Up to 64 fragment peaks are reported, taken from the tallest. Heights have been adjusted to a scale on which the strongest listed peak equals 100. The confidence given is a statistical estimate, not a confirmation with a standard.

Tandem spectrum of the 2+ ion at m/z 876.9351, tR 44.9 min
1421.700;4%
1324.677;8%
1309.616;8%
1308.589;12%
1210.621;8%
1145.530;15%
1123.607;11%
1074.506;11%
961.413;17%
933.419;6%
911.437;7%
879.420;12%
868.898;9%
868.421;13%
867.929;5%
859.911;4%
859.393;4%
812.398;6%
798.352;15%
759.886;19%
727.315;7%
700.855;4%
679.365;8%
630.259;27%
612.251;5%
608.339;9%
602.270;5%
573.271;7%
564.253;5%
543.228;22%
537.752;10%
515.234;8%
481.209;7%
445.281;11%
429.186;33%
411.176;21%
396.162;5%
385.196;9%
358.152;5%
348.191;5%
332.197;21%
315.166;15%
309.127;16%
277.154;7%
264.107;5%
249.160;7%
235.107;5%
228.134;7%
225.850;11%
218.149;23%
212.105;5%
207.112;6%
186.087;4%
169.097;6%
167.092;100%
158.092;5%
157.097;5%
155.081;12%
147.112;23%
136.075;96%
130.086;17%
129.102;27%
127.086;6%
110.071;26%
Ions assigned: {"110.071": "imm(H)", "129.102": "y1-18", "130.086": "y1-17", "136.075": "imm(Y)", "147.112": "y1", "158.092": "internal NA-28", "169.097": "internal PA", "186.087": "internal NA", "207.112": "a2", "218.149": "y2", "228.134": "internal IN", "235.107": "b2", "249.160": "internal YL-28", "277.154": "internal YL", "309.127": "internal H[+57.0215]N", "315.166": "y3-17", "332.197": "y3", "348.191": "internal AYL", "358.152": "internal YH[+57.0215]", "396.162": "internal H[+57.0215]NS", "411.176": "b3-18", "429.186": "b3", "445.281": "y4", "481.209": "b8^2", "515.234": "a4", "537.752": "b9^2", "543.228": "b4", "573.271": "b10^2", "602.270": "a5", "608.339": "y5", "612.251": "b5-18", "630.259": "b5", "679.365": "y6", "727.315": "b6", "759.886": "y13^2", "798.352": "b7", "867.929": "precursor-18^2", "868.421": "precursor-17^2", "933.419": "a8", "961.413": "b8", "1074.506": "b9", "1123.607": "y10", "1145.530": "b10", "1308.589": "b11", "1324.677": "y12", "1421.700": "b12"}
Putative peptide: AYH[+57.0215]NSPAYLAYINAK
Probability: 90%
Mods: carbamidomethylation on H3 | Elemental formula: C81H117N21O23 | Precursor mass error: -4.3 ppm | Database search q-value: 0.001 | Protein's organism: Homo sapiens | Residues the ladder does not order: A1-Y2

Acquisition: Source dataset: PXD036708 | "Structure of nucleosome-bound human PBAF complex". The origin of the sample is Homo sapiens. The sample: strain: Expi293F; material: purified recombinant PBAF complex bound to acetylated nucleosome; treatment: DSS cross-linking with ADP-BeF3. The peptides come from proteins digested with trypsin. Fragment spectra were generated by HCD and measured on Q Exactive.